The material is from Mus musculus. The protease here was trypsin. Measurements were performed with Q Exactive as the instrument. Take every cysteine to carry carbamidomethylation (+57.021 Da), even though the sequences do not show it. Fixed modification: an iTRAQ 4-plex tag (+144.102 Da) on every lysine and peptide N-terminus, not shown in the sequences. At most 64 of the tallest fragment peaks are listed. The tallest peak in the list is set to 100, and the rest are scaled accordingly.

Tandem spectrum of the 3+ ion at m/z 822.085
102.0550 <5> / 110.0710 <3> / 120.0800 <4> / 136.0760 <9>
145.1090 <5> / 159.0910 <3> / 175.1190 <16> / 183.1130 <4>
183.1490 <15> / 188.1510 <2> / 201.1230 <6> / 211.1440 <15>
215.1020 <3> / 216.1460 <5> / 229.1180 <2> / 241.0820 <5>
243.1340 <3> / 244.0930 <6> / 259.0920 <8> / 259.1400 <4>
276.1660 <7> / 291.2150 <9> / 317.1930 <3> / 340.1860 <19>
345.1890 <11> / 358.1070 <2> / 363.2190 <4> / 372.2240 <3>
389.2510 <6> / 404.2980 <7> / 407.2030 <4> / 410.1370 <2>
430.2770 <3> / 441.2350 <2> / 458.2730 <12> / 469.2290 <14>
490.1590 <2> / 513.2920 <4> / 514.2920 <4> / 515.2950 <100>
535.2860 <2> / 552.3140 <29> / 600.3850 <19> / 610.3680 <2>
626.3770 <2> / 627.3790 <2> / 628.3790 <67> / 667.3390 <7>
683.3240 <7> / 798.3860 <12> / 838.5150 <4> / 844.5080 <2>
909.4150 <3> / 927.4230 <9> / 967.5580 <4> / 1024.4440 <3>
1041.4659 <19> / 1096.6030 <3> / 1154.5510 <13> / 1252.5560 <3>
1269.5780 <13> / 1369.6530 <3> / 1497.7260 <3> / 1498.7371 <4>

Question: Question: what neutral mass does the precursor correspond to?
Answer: Result 2463.233 Da; calc: (m/z − 1.00728) × 3.

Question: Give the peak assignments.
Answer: [(175.1190, "y1 +R"), (276.1660, "y2 +T"), (389.2510, "y3 +L"), (552.3140, "y4 +Y"), (667.3390, "y5 +D"), (798.3860, "y6 +M"), (927.4230, "y7 +E"), (1041.4659, "y8 +N"), (1154.5510, "y9 +L"), (1269.5780, "y10 +D"), (216.1460, "b1 +A"), (345.1890, "b2 +E"), (458.2730, "b3 +L"), (515.2950, "b4 +G"), (628.3790, "b5 +I"), (838.5150, "b7 +PL"), (967.5580, "b8 +E"), (1096.6030, "b9 +E"), (259.1400, "y2-NH3"), (372.2240, "y3-NH3"), (535.2860, "y4-NH3"), (909.4150, "y7-H2O"), (1024.4440, "y8-NH3"), (1252.5560, "y10-NH3"), (610.3680, "b5-H2O"), (188.1510, "a1"), (317.1930, "a2"), (430.2770, "a3"), (600.3850, "a5"), (183.1490, "int(IP-CO)"), (201.1230, "int(EV-CO)"), (211.1440, "int(IP)"), (215.1020, "int(VD)"), (229.1180, "int(EV)"), (241.0820, "int(EE-H2O)"), (243.1340, "int(EL)"), (244.0930, "int(NE)"), (259.0920, "int(EE)"), (340.1860, "int(PLE)"), (410.1370, "int(MDY)"), (469.2290, "int(PLEE)"), (490.1590, "int(NEMD)"), (683.3240, "int(PLEEVD)"), (102.0550, "imm. E"), (136.0760, "imm. Y"), (145.1090, "whole tag")]

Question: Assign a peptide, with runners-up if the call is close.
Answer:
* AELGIPLEEVDLNEMDYLTR 99%